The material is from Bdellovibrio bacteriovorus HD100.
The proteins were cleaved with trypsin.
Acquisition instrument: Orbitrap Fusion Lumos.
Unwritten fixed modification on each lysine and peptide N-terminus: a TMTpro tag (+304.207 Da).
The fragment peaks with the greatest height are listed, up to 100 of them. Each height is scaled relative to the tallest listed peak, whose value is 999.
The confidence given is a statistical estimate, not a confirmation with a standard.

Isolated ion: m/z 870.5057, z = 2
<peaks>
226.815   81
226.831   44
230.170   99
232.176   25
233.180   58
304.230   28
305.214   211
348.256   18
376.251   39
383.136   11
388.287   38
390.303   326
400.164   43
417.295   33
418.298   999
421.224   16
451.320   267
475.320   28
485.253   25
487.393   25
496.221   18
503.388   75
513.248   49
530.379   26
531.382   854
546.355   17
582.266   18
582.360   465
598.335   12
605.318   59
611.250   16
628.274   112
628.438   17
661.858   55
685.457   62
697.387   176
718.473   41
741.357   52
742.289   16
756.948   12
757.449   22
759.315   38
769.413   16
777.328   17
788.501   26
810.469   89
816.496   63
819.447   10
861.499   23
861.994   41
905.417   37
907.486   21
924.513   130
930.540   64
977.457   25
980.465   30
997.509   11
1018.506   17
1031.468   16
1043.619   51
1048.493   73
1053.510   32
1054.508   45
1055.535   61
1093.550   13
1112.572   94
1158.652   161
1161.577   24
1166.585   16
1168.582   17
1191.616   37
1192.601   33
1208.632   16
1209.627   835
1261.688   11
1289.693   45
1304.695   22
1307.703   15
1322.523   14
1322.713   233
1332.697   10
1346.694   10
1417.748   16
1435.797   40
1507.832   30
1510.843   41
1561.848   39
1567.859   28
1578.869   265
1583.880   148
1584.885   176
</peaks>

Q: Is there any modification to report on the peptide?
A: None.

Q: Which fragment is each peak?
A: 451.320 (y1 +K), 582.360 (y2 +M), 697.387 (y3 +D), 810.469 (y4 +L), 924.513 (y5 +N), 1112.572 (y7 +GM), 1209.627 (y8 +P), 605.318 (y8^2), 1322.713 (y9 +L), 661.858 (y9^2), 418.298 (b1 +I), 531.382 (b2 +L), 628.438 (b3 +P), 685.457 (b4 +G), 816.496 (b5 +M), 930.540 (b6 +N), 1043.619 (b7 +L), 1158.652 (b8 +D), 1289.693 (b9 +M), 907.486 (y5-NH3), 1191.616 (y8-H2O), 1192.601 (y8-NH3), 1304.695 (y9-H2O), 390.303 (a1), 503.388 (a2), 788.501 (a5), 1261.688 (a9), 861.499 (p-H2O^2), 861.994 (p-NH3^2), 400.164 (int PGMN), 513.248 (int PGMNL), 628.274 (int PGMNLD), 305.214 (tag ion)

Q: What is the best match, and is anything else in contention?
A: ILPGMNLDMK - very high